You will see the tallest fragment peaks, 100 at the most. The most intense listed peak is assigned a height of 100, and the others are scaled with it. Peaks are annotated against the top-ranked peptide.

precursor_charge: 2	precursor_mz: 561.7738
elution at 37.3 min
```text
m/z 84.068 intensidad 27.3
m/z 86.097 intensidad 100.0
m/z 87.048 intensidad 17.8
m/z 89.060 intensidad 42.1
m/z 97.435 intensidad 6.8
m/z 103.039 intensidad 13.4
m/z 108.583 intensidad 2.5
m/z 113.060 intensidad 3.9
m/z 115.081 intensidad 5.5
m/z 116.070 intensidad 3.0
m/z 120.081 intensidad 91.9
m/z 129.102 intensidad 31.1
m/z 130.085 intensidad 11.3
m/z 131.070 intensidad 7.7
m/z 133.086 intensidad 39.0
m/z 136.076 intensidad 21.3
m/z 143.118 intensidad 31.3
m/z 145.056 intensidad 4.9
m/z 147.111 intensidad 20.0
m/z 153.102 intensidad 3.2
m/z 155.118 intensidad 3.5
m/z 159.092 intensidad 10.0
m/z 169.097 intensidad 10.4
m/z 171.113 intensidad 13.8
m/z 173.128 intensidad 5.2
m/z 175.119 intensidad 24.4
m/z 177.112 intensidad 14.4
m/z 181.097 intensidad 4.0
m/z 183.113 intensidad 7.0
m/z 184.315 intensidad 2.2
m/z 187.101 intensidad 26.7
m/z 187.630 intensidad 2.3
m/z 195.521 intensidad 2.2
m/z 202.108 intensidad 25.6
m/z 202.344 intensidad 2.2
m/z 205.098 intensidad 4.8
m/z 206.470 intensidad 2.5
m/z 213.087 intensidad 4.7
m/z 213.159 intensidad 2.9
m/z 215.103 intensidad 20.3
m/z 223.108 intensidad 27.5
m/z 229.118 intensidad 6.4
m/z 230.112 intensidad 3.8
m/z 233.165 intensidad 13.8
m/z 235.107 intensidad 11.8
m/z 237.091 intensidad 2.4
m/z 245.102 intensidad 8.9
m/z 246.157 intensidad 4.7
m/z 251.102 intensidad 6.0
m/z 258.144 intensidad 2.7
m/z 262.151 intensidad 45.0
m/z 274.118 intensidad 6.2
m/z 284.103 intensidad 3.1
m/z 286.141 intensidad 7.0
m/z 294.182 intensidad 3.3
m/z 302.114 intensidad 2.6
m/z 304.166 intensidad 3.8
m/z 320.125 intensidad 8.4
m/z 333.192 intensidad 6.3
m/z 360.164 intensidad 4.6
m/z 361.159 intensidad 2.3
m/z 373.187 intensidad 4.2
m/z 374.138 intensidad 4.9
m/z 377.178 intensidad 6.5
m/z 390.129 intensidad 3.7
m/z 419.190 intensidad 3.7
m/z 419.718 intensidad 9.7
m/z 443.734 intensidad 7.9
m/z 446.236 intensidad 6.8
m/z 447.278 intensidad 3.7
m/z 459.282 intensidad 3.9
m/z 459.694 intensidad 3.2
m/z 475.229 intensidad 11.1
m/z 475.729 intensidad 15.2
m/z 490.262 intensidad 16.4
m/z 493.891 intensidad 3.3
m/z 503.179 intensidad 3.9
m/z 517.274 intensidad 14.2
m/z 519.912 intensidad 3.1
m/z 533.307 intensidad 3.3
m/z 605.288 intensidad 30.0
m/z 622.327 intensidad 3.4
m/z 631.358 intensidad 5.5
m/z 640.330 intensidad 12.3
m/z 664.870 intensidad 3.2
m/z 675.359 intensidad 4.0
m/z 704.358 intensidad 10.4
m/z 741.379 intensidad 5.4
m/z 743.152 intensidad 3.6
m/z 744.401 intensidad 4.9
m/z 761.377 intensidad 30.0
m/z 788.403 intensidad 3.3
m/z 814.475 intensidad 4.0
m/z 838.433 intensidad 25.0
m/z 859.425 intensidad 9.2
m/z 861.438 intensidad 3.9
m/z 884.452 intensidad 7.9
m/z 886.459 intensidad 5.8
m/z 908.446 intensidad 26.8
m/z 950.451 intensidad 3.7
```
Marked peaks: 86.097 [immonium L/I]; 120.081 [immonium F]; 175.119 [y1]; 215.103 [b2]; 262.151 [y2]; 304.166 [FGV internal]; 320.125 [DFG internal]; 377.178 [y3]; 419.190 [b4]; 490.262 [y4]; 605.288 [y5]; 704.358 [y6]; 761.377 [y7]; 908.446 [y8]
Candidate: VDFGVDLDSR 99%
Explained intensity: 35%; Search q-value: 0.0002; Order not shown by the fragments: V1-D2

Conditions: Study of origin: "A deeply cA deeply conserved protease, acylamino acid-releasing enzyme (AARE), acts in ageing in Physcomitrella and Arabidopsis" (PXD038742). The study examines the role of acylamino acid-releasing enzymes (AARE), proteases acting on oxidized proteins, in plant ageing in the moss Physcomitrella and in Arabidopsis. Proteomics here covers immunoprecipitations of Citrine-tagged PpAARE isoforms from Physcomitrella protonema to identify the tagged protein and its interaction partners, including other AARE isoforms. Conditions of this sample: organism: Physcomitrella patens. The peptides come from proteins digested with trypsin. The measurements were made on Q Exactive.